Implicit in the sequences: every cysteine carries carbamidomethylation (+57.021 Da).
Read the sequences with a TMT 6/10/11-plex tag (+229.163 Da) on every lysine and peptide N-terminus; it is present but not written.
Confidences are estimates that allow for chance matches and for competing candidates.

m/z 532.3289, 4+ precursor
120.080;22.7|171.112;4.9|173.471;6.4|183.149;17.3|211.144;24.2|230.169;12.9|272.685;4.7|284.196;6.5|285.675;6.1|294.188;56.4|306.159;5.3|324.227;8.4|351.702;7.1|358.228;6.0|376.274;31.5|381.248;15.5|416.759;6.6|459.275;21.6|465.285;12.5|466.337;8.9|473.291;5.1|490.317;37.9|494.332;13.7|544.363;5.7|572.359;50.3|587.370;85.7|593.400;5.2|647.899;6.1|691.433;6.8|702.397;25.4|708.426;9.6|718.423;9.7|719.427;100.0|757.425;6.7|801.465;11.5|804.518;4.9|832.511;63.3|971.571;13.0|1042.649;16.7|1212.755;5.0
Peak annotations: 376.274 y1 +K | 490.317 y2 +N | 587.370 y3 +P | 294.188 y3++ | 702.397 y4 +D | 351.702 y4++ | 801.465 y5 +V | 971.571 y7 +GL | 647.899 y10++ +PLI | 358.228 b1 +Q | 459.275 b2 +T | 572.359 b3 +I | 719.427 b4 +F | 832.511 b5 +L | 1042.649 b7 +PL | 1212.755 b9 +IG | 473.291 y2-NH3 | 285.675 y3-NH3++ | 544.363 a3 | 691.433 a4 | 804.518 a5 | 171.112 internal-IG | 183.149 internal-LP-CO | 211.144 internal-LP | 284.196 internal-LIG | 324.227 internal-LPL | 381.248 internal-PLIG | 494.332 internal-PLIGL | 593.400 internal-PLIGLV | 120.080 imm. F | 230.169 cleaved tag
Top candidate: QTIFLPLIGLVDPNK
Assignment confidence: confident, 99%
Could also be: n/a
PTMs: only the fixed ones
Elemental formula: C95[13C]8H170N20[15N]2O25
Calculated mass: 2125.2917 Da
Precursor error: -2.4 ppm
Cleavages seen: 13 of 14
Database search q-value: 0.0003
Residues whose order the peaks leave open: P6-L7

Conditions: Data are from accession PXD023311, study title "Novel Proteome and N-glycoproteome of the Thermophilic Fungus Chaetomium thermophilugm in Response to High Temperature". This sample is of Thermochaetoides thermophila origin. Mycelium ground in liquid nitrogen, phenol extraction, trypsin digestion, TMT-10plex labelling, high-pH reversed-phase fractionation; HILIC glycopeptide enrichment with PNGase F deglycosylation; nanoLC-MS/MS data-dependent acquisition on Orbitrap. Recorded for this sample: strain: CGMCC 3.17990; material: mycelium; medium: CCM medium; time: 3 days growth; temperature: 30, 50 and 55 °C mixed in one TMT set; fraction: 12. The peptides come from proteins digested with trypsin. Fragmentation by HCD; spectra measured on Q Exactive Plus.